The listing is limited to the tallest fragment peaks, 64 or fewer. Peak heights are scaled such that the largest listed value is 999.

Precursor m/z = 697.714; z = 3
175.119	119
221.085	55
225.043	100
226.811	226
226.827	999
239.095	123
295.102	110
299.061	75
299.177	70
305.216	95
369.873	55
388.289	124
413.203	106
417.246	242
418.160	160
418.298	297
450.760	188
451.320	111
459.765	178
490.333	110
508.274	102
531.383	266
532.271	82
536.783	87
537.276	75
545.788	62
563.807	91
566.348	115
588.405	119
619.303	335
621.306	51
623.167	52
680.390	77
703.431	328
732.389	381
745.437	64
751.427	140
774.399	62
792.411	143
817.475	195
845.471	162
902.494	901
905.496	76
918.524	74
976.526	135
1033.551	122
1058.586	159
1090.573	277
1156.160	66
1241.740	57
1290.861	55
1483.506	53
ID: [TMTpro]-LLGDNTDGVGLLSDLER
Certainty: 0.99
Modifications: a TMTpro tag on the N-terminus; Calculated mass: 2090.1180 Da; Precursor neutral mass: 2090.120 Da; Residues the ladder does not order: L15-E16
Interpreted peaks: 902.494 y8; 732.389 y6; 619.303 y5; 703.431 b4; 418.298 b1; 1090.573 b8; 531.383 b2; 417.246 y3; 817.475 b5; 845.471 y7; 1058.586 y10; 1033.551 b7; 175.119 y1; 588.405 b3; 305.216 intact tag; 532.271 y4; 918.524 b6

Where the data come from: For digestion, trypsin was used. Instrument of acquisition: Orbitrap Fusion Lumos.